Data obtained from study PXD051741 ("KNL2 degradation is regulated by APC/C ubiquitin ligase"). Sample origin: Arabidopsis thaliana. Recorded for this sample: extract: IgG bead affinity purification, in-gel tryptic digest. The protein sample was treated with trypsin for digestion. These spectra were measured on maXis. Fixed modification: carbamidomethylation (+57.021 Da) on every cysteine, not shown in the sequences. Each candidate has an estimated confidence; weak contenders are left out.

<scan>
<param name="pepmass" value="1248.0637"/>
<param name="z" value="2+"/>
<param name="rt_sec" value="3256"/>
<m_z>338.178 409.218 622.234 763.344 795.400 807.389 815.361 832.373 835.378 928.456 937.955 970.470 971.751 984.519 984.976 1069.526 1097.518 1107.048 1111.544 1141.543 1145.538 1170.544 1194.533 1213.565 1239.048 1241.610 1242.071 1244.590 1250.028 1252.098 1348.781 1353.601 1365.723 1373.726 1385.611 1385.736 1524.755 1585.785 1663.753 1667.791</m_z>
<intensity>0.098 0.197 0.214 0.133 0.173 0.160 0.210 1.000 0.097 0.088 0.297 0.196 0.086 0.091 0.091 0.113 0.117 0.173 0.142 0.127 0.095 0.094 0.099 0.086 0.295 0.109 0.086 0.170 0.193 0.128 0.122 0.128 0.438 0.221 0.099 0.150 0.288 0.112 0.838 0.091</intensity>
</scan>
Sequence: ETFDEPIPNVNEGEEN[Deamidated]ASIAYR (0.80) or none of these (0.20)
Precursor neutral mass: 2494.113 Da
Explained peaks: {"338.178": "y2", "409.218": "y3", "622.234": "b5", "795.400": "y7", "832.373": "b7", "928.456": "y17-H2O 2+", "1239.048": "prec-H2O 2+", "1353.601": "y12", "1385.611": "b12", "1663.753": "y15"}